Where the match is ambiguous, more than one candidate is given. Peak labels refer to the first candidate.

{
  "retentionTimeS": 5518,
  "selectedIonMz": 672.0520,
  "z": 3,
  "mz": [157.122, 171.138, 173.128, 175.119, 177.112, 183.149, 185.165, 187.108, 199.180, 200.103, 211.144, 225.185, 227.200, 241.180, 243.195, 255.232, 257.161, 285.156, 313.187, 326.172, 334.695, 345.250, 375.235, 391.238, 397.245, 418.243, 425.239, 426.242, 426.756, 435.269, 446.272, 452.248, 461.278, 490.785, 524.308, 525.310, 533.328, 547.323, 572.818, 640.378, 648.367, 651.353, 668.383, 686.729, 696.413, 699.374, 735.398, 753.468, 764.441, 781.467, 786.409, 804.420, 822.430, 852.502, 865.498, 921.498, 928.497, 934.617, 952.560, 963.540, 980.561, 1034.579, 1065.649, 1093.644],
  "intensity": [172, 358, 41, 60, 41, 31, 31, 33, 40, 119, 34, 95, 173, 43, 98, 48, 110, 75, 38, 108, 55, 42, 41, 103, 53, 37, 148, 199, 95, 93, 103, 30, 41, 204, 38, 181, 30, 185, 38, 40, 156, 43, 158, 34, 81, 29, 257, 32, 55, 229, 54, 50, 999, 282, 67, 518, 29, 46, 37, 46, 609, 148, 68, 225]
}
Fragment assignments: 175.119 is y1+, 375.235 is y3+, 446.272 is y4+, 547.323 is y5+, 648.367 is y6+, 735.398 is y7+, 822.430 is y8+, 921.498 is y9+, 1034.579 is y10+, 865.498 is y16++, 285.156 is b2+, 668.383 is b5+, 334.695 is b5++, 781.467 is b6+, 391.238 is b6++, 852.502 is b7+, 426.756 is b7++, 980.561 is b8+, 490.785 is b8++, 1093.644 is b9+, 640.378 is b11++, 804.420 is y8-H2O+, 452.248 is y9-H2O++, 572.818 is y11-H2O++, 651.353 is b5-NH3+, 764.441 is b6-NH3+, 418.243 is b7-NH3++, 963.540 is b8-NH3+, 257.161 is a2+, 753.468 is a6+, 1065.649 is a9+, 187.108 is internal-VS, 200.103 is internal-AQ, 313.187 is internal-IAQ
Interpretation: [Carbamidomethyl]-NLNRLIAQIVSSTTASLR (more likely than not, 70%)

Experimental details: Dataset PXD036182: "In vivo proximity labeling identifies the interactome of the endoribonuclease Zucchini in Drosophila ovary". The sample was obtained from Drosophila melanogaster. Conditions of this sample: material: ovary; genotype: transgenic Zucchini-TurboID; treatment: bait: Zucchini-TurboID; extract: streptavidin-enriched biotinylated peptides. Digestion: trypsin. Mass spectrometer: Orbitrap Eclipse. Fragmentation method: HCD.